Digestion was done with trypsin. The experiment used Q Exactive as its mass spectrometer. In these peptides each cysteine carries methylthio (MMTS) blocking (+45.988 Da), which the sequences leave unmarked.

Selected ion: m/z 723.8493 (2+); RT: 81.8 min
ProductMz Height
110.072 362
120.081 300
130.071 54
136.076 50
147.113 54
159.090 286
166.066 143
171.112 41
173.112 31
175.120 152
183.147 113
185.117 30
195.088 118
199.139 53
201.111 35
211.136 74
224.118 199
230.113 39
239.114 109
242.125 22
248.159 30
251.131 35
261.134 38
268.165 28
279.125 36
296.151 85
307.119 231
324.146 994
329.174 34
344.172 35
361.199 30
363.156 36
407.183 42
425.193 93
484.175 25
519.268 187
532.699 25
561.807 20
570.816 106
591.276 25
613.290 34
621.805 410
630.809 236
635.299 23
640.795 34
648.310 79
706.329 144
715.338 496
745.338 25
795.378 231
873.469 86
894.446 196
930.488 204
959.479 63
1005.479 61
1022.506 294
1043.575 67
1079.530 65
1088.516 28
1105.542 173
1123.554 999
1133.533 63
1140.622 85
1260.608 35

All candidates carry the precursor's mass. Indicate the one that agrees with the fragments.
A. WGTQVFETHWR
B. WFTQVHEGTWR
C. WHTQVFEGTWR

WHTQVFEGTWR, listed as C. A count of matched b and y ions gives 4 for A, 6 for B and 12 for C.

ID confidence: firm
Identified fragments:
y9 1123.554
b2 324.146
precursor-NH3(2+) 715.338
y10-H2O(2+) 621.805
immonium H 110.072
immonium F 120.081
y8 1022.506
immonium W 159.090
y10(2+) 630.809
y6 795.378
y7 894.446
y4 519.268
y9-H2O 1105.542
y1 175.120
internal-HT 239.114
b3 425.193
a2 296.151
y5 648.310
y8-NH3 1005.479
b3-H2O 407.183
internal-TQ 230.113
y2-NH3 344.172
y10 1260.608
y2 361.199
b5-NH3 635.299
Another precursor seems to contribute: TGFPLGPTVQAETK/2 at m/z 723.38, with y1 147.113, y2 248.159, y8 873.469, y9 930.488, y10 1043.575, y11 1140.622